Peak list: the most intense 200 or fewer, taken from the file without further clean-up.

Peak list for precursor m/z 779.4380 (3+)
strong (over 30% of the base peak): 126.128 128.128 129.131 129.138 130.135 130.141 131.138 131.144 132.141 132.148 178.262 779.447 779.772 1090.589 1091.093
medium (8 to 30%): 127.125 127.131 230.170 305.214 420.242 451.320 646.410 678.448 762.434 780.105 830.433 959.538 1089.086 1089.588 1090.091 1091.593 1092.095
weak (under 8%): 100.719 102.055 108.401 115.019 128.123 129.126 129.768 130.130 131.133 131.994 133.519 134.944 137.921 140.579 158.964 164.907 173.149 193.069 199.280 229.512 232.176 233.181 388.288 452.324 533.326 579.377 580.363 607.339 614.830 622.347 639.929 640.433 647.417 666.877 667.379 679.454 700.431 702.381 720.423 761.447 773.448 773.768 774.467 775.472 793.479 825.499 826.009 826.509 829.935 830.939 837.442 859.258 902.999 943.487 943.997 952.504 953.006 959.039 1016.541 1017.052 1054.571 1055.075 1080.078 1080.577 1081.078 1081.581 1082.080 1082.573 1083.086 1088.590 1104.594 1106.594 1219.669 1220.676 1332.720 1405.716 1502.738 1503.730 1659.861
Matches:
  [TMTpro]-DLLQTELSGFLDVQK[TMTpro], carrying a sodium ion in place of a proton (+21.982 Da) at an undetermined site (90%)
From protein: Protein S100-A1 (S100a1, P56565) | Position in protein: 36-50 | Precursor neutral mass: 2335.292 Da
Fragment ions:
| m/z | ion |
|---|---|
| 102.055 | immonium E |
| 126.128 | reporter |
| 127.125 | reporter |
| 127.131 | reporter |
| 128.123 | reporter |
| 128.128 | reporter |
| 129.126 | reporter |
| 129.131 | reporter |
| 129.138 | reporter |
| 130.130 | reporter |
| 130.135 | reporter |
| 130.141 | reporter |
| 131.133 | reporter |
| 131.138 | reporter |
| 131.144 | reporter |
| 132.141 | reporter |
| 132.148 | reporter |
| 305.214 | intact tag |
| 420.242 | b1 |
| 451.320 | y1 |
| 452.324 | y1 M+1 |
| 533.326 | b2 |
| 579.377 | y2 |
| 646.410 | b3 |
| 647.417 | b3 M+1 |
| 666.877 | y9++ |
| 667.379 | y9++ M+1 |
| 678.448 | y3 |
| 679.454 | y3 M+1 |
| 773.768 | parent-NH3+++ |
| 774.467 | b4 |
| 775.472 | b4 M+1 |
| 837.442 | y12-NH3++ |
| 959.039 | y14++ |
| 959.538 | y14++ M+1 |
| 1219.669 | y8 |

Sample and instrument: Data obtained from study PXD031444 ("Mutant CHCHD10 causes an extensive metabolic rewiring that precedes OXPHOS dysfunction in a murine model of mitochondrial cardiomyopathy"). The analysed material came from Mus musculus. Experimental condition: material: heart. The peptides result from digestion with trypsin. Instrument: Orbitrap Fusion Lumos, HCD.